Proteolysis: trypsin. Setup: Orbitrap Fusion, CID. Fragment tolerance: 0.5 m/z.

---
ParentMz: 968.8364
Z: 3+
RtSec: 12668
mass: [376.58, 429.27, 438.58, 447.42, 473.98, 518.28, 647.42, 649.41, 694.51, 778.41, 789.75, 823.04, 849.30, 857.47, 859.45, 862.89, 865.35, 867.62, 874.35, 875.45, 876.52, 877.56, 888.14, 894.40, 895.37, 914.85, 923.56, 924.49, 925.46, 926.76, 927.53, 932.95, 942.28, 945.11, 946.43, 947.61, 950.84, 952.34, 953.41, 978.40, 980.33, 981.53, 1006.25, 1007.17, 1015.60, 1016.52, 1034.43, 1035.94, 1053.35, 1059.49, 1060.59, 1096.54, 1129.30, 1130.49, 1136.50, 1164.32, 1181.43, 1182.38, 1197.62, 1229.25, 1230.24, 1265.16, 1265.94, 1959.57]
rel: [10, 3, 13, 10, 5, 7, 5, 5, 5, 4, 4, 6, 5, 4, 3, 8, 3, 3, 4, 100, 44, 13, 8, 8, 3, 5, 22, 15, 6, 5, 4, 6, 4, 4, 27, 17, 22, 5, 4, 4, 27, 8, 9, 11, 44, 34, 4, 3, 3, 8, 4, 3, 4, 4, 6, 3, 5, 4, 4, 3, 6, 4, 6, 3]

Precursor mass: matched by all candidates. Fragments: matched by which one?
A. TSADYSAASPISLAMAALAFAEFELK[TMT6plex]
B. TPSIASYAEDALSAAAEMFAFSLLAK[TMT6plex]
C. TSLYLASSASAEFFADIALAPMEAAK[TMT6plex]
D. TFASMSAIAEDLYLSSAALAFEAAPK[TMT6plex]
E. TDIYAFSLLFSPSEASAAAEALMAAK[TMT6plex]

Answer: C
Matches among the b and y ions: 5 for A, 4 for B, 20 for C, 1 for D and 5 for E.

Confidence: very strong
Marked peaks:
447.42  y(2)
473.98  y(7)^2
518.28  y(3)
647.42  y(4)
649.41  b(6)
778.41  y(5)
857.47  y(6)-H2O
862.89  y(14)^2
875.45  y(6)
876.52  y(6) iso1
888.14  b(17)^2
894.40  b(9)
895.37  b(9) iso1
923.56  b(18)^2
946.43  y(7)
947.61  y(7) iso1
980.33  b(19)^2
1006.25  y(17)^2
1015.60  b(20)^2
1034.43  b(11)-H2O
1059.49  y(8)
1060.59  y(8) iso1
1130.49  y(9)
1164.32  y(21)^2
1181.43  b(12)
1182.38  b(12) iso1
1265.16  b(25)^2